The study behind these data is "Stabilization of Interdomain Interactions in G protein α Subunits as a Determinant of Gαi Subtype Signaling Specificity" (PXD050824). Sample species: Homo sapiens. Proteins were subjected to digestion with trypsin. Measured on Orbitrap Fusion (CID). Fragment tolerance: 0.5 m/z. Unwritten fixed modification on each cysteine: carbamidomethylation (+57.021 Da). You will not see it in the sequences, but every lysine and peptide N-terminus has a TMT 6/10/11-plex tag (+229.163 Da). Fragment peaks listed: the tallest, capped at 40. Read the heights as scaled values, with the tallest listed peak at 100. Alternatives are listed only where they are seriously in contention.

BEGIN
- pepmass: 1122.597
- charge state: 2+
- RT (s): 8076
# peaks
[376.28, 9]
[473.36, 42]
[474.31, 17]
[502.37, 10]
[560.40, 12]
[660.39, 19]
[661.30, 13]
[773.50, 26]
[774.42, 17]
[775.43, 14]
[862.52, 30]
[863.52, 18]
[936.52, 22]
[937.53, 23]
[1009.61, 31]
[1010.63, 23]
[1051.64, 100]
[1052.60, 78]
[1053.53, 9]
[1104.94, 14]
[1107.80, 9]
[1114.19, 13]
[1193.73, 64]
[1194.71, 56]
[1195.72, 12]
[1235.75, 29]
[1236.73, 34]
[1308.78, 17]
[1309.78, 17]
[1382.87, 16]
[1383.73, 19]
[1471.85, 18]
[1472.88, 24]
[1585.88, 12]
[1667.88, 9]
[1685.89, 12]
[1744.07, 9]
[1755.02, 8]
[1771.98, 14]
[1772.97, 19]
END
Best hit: SGQSALYDALFSSQSPK (firm)
Formula: C94[13C]8H160N22[15N]2O32; Share of listed intensity explained: 72%; Backbone bonds with an ion: 10 of 16; Order not fixed by the main ion series: S1-Q3, S4-A5, A9-L10, S12-Q14
Assigned peaks: 376.28 [y1], 473.36 [y2], 560.40 [y3], 862.52 [y6], 1009.61 [y7], 1193.73 [y9], 1308.78 [y10], 1471.85 [y11], 502.37 [b3], 660.39 [b5], 773.50 [b6], 936.52 [b7], 1051.64 [b8], 1235.75 [b10], 1382.87 [b11], 1771.98 [b15], 1667.88 [b14-NH3], 774.42 [b6 iso1], 863.52 [y6 iso1], 1010.63 [y7 iso1], 1052.60 [b8 iso1], 1194.71 [y9 iso1], 1772.97 [b15 iso1]